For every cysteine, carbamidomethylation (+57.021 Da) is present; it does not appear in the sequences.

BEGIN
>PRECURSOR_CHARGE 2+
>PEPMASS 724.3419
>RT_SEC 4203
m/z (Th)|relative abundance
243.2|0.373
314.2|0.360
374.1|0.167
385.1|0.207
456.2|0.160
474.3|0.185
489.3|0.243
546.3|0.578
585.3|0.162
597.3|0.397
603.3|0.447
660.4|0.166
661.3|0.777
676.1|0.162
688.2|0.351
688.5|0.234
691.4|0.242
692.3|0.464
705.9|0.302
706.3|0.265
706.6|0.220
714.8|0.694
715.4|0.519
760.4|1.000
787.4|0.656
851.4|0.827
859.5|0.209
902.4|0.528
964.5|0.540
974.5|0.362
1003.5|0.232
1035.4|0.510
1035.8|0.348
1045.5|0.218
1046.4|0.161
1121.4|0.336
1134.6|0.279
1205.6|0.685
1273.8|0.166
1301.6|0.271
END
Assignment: GGVIM[Oxidation]DVVDGDQAR
Match probability: 99%
Modified residues: oxidation on M5
Calculated monoisotopic mass: 1446.6773 Da
Backbone bonds with an ion: 9 of 13
Protein: pyridoxal 5'-phosphate synthase (glutamine hydrolyzing) (AB1Y20_006409, A0AB34J3V0)
Position in protein: 286-299
Neutral mass: 1446.669 Da
Residues whose order the peaks leave open: G1-I4, Q12-A13
Peaks accounted for: y3+ (374.1), b5-H2O+ (456.2), b5+ (474.3), y4+ (489.3), y5+ (546.3), a7+ (660.4), y6+ (661.3), b7+ (688.5), parent-H2O++ (715.4), y7+ (760.4), b8+ (787.4), y8+ (859.5), b9+ (902.4), y9+ (974.5), y10+ (1121.4), b13+ (1273.8)

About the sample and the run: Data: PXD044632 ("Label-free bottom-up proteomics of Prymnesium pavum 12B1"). The material is from Prymnesium parvum. Experimental condition: strain: 12B1; material: lyophilized cell pellet; extract: tryptic peptides (urea/SDS lysate). Protein cleavage by trypsin. The peptide ions were fragmented by CID; the mass spectrometer was Orbitrap Fusion. Fragment tolerance: 0.5 m/z.